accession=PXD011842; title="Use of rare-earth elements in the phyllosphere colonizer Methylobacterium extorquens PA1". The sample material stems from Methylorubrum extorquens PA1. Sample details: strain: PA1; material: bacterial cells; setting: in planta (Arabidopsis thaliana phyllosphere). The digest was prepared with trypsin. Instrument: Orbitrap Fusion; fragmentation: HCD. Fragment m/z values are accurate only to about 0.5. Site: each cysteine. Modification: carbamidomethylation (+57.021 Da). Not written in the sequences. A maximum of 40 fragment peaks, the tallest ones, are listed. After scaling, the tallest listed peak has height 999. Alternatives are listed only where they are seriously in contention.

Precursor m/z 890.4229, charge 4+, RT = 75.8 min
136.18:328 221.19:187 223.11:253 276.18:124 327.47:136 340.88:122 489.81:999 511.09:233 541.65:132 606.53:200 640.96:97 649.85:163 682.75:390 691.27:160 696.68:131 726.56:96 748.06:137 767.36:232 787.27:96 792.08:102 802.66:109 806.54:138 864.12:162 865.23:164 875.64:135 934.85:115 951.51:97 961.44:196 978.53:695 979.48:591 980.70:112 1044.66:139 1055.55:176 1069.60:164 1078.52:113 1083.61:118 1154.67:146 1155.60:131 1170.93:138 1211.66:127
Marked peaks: y2 +TR 276.18 | y6 767.36 | y8 +PN 978.53 | y8 2+ 489.81 | b9 1055.55 | b10 +V 1154.67 | b11 +G 1211.66 | b11 2+ 606.53 | b12 2+ +S 649.85 | a2 223.11 | y8-NH3 or b19-H2O 2+ 961.44 | Imm-Y 136.18 | b10 iso1 1155.60
Putative peptide: SYDYDGRVVVGSTLPSSGVTYYDVPNDYNVTR
Certainty: possible